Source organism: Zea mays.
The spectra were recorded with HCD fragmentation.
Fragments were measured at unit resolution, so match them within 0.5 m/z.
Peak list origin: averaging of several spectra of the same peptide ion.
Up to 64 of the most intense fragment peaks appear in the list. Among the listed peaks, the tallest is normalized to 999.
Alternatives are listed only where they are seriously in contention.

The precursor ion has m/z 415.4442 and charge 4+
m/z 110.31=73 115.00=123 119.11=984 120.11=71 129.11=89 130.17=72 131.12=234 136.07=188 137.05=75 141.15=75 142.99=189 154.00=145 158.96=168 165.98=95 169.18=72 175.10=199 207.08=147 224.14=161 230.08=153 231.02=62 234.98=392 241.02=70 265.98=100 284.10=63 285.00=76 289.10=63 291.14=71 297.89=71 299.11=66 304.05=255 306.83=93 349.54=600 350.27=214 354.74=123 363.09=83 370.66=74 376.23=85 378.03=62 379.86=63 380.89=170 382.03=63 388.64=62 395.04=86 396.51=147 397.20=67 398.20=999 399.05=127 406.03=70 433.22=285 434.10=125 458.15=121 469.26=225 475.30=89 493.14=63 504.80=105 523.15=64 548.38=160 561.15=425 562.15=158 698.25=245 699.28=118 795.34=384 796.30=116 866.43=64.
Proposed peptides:
#1 SM(ox)NGSASAAAPHKEER [near certain, 99%]
Modifications: oxidation on M2
Chemical formula: C65H107N23O26S
Calculated mass: 1657.7478 Da
Explained intensity: 49%
Residues the ladder does not order: S1-M2, N3-G4
Peak annotations: 175.10 is y1 +R, 304.05 is y2 +E, 433.22 is y3 +E, 561.15 is y4 +K, 698.25 is y5 +H, 349.54 is y5^2+, 795.34 is y6 +P, 398.20 is y6^2+, 866.43 is y7 +A, 469.26 is y8^2+ +A, 504.80 is y9^2+ +A, 548.38 is y10^2+ +S, 234.98 is b2 +SM(ox), 406.03 is b4 +NG, 493.14 is b5 +S, 397.20 is b9^2+, 207.08 is a2, 378.03 is a4, 562.15 is y4 M+1, 699.28 is y5 M+1, 796.30 is y6 M+1